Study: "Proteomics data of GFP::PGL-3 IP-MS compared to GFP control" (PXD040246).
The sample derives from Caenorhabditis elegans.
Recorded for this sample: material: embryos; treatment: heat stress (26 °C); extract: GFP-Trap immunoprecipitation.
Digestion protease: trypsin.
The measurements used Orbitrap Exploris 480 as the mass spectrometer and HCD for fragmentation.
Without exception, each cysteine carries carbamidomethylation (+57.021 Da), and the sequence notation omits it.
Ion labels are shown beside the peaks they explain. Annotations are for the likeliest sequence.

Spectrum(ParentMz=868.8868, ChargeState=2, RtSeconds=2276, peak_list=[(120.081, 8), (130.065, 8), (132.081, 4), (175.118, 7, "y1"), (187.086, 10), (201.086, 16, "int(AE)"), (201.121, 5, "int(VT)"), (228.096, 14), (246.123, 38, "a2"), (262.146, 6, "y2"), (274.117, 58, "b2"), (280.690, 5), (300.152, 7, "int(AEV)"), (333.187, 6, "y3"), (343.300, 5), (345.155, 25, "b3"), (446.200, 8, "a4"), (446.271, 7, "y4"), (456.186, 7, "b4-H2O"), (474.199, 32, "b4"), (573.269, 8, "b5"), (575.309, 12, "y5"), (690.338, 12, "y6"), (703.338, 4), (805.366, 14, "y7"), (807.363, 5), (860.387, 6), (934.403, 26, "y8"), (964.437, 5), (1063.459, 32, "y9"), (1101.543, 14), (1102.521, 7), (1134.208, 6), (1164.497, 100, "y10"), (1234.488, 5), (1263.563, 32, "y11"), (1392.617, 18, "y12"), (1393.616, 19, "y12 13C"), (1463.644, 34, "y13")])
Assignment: SWAEVTEEDDELASR - 99%
Monoisotopic mass: 1735.7537 Da
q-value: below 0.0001
Neutral mass: 1735.759 Da